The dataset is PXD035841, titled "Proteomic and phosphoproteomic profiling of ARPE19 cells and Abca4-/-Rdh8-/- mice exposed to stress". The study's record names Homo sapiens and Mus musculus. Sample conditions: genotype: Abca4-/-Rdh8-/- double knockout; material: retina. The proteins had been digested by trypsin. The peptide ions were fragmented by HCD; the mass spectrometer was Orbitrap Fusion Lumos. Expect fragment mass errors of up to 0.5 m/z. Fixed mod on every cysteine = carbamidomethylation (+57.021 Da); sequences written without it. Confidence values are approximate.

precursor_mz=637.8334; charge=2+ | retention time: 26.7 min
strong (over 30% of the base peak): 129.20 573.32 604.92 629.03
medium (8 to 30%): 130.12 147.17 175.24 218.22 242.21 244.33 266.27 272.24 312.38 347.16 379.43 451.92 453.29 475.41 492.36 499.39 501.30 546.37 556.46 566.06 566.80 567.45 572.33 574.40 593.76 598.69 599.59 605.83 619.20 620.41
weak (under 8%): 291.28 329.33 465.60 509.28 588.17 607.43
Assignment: KLQEDADKEAK
Confidence: 99%
Calculated monoisotopic mass: 1273.6514 Da; Precursor mass error: +0.7 ppm; Matched intensity: 41%; Backbone bonds with an ion: 7 of 10; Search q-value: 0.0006; Precursor neutral mass: 1273.652 Da; Residues the ladder does not order: K1-L2, D5-D7
Ions assigned: 129.20 [y1-H2O], 147.17 [y1], 218.22 [y2], 242.21 [b2], 329.33 [y3-H2O], 347.16 [y3], 453.29 [y8 2+], 475.41 [y4], 499.39 [b4], 572.33 [y5-H2O], 573.32 [y5-NH3 or y10 2+], 629.03 [precursor-H2O 2+]